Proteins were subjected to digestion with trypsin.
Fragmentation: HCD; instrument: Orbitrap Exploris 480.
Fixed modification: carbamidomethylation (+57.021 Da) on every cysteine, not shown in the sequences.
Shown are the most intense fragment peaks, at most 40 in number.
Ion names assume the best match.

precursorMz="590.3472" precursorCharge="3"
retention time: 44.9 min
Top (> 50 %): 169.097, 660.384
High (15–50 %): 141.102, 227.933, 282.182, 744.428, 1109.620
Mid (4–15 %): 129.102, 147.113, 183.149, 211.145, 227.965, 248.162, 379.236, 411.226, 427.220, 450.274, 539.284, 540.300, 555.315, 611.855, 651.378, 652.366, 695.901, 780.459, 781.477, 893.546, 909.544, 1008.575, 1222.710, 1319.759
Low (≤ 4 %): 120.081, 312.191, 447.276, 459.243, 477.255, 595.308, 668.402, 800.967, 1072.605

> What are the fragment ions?
147.113: y1 +K; 248.162: y2 +T; 411.226: y3 +Y; 539.284: y4 +Q; 652.366: y5 +I; 780.459: y6 +K; 893.546: y7 +L; 447.276: y7^2+; 1008.575: y8 +D; 1109.620: y9 +T; 555.315: y9^2+; 1222.710: y10 +L; 611.855: y10^2+; 1319.759: y11 +P; 660.384: y11^2+; 695.901: y12^2+ +A; 744.428: y13^2+ +P; 800.967: y14^2+ +I; 169.097: b2 +PA; 282.182: b3 +I; 379.236: b4 +P; 450.274: b5 +A; 129.102: y1-H2O; 651.378: y11-H2O^2+; 141.102: a2; 183.149: internal IP-CO; 211.145: internal IP; 312.191: internal PLT; 427.220: internal PLTD; 540.300: internal PLTDL; 595.308: internal PAPLTD; 668.402: internal PLTDLK

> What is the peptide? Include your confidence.
1. PAIPAPLTDLKIQYTK, confident